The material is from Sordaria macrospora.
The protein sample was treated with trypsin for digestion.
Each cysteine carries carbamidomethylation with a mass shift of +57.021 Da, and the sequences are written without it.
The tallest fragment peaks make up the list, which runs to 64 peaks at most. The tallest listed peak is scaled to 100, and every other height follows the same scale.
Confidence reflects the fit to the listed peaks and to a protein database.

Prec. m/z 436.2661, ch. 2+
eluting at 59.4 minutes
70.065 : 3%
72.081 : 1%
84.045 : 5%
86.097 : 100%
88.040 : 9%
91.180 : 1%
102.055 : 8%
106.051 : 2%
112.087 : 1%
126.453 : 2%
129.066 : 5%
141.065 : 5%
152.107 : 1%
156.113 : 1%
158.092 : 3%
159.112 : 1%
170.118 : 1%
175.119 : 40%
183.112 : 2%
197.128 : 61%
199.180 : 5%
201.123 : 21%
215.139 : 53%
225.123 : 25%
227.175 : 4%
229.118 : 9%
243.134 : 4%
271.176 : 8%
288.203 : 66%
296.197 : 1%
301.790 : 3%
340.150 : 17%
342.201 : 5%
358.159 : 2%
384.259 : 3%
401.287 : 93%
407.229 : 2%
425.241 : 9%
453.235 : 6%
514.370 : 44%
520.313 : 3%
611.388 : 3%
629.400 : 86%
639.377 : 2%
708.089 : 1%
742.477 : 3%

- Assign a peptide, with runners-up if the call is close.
  ELDLLLR
Confidence in the match: firm

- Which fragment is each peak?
  y1 = 175.119; y2 = 288.203; y3 = 401.287; y4 = 514.370; y5 = 629.400; y6 = 742.477; b2 = 243.134; b3 = 358.159; y1-NH3 = 158.092; y2-NH3 = 271.176; y3-NH3 = 384.259; y5-H2O = 611.388; b2-H2O = 225.123; b3-H2O = 340.150; b4-H2O = 453.235; a1 = 102.055; a2 = 215.139; int LL-CO = 199.180; int LD-CO = 201.123; int LL = 227.175; int LD = 229.118; int LDL = 342.201; immonium E-H2O = 84.045; immonium L/I = 86.097; immonium D = 88.040; immonium R-NH3 = 112.087

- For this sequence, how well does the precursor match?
  The expected m/z is 436.2660, making the error +0.2 ppm.

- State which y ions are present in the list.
  y1, y2, y3, y4, y5 and y6.